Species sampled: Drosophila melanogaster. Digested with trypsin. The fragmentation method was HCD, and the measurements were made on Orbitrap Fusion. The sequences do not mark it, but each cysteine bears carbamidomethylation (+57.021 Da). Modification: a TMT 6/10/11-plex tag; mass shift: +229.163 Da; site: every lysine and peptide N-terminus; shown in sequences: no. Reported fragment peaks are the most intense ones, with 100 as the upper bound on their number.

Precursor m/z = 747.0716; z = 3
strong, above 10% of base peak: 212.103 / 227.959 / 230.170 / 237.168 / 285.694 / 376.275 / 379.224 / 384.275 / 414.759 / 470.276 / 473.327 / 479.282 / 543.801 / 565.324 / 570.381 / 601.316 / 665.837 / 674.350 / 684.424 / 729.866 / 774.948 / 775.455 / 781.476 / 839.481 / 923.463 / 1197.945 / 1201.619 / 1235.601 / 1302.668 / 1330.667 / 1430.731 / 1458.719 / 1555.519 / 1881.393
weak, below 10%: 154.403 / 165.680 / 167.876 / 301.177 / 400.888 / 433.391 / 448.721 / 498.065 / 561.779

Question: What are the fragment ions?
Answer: y1 at 376.275, y2 at 473.327, y2++ at 237.168, y3 at 570.381, y3++ at 285.694, y4 at 684.424, y5 at 781.476, b4++ at 379.224, b6++ at 479.282, b7++ at 543.801, b8 at 1201.619, b8++ at 601.316, b9 at 1330.667, b9++ at 665.837, b10 at 1458.719, b10++ at 729.866, b5-NH3 at 839.481, b6-H2O++ at 470.276, b14-H2O++ at 923.463, a9 at 1302.668, a10 at 1430.731, internal-PN at 212.103, cleaved tag at 230.170

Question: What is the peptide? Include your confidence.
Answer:
1. REELVTEDEQPNPPK (confidence 0.99)

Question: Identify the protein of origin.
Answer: Titin (sls, Q9I7U4), residues 3663 to 3677 (shared; other genes: 1).

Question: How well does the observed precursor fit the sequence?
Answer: The error is +1.4 ppm relative to the theoretical m/z of 747.0705.

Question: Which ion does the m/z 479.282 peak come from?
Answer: The peak at m/z 479.282 is b6++: the first 6 residues (REELVT), charge 2+.

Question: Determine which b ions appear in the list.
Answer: b4, b6, b7, b8, b9 and b10.